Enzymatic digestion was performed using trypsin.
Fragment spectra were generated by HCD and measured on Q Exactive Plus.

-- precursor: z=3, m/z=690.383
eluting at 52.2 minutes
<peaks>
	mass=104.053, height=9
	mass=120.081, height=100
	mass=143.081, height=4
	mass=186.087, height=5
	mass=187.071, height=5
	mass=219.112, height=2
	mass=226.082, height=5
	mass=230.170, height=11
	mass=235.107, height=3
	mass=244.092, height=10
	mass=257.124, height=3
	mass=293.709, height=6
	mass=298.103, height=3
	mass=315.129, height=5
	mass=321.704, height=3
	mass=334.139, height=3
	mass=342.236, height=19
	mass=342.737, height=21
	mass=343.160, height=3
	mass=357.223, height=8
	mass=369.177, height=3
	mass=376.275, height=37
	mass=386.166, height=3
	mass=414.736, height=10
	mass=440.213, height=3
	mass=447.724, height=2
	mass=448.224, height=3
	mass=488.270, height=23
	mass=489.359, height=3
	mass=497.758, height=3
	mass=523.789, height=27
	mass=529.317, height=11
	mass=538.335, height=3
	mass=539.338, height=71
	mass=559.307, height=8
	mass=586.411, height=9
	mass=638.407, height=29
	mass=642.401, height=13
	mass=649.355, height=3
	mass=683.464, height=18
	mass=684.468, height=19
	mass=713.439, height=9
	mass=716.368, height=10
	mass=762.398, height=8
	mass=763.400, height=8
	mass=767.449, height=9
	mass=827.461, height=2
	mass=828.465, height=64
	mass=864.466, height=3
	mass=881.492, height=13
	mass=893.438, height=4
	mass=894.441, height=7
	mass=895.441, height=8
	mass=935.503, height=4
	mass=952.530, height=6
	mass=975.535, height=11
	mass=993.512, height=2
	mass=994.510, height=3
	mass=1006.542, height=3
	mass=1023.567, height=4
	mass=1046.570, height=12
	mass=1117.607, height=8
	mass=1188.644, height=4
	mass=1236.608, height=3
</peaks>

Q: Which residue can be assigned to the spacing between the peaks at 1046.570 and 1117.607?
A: The separation is 71.037, consistent with alanine (A) at residue mass 71.037.

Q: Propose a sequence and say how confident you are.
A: (tmt)-LADIADFAAANEVYK(tmt)
Estimated probability: 0.99

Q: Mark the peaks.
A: 120.081 -> imm F; 143.081 -> internal-AA; 186.087 -> internal-AN; 187.071 -> internal-AD; 219.112 -> internal-FA; 226.082 -> internal-NE-H2O; 230.170 -> cleaved tag; 244.092 -> internal-NE; 257.124 -> internal-AAN; 315.129 -> internal-ANE; 334.139 -> internal-ADF; 343.160 -> internal-NEV; 376.275 -> y(1); 386.166 -> internal-AANE; 529.317 -> b(3); 539.338 -> y(2); 638.407 -> y(3); 642.401 -> b(4); 713.439 -> b(5); 762.398 -> y(12)-NH3++; 767.449 -> y(4); 828.465 -> b(6); 864.466 -> y(5)-NH3; 881.492 -> y(5); 935.503 -> y(6)-NH3; 952.530 -> y(6); 975.535 -> b(7); 1006.542 -> y(7)-NH3; 1023.567 -> y(7); 1046.570 -> b(8); 1117.607 -> b(9); 1188.644 -> b(10)

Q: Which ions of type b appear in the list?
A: b3, b4, b5, b6, b7, b8, b9 and b10.

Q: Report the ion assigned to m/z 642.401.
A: m/z 642.401 is labelled b(4), which refers to the first 4 residues (LADI), charge 1+.

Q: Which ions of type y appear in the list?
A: y1, y2, y3, y4, y5, y6 and y7.

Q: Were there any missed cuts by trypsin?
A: The peptide contains none.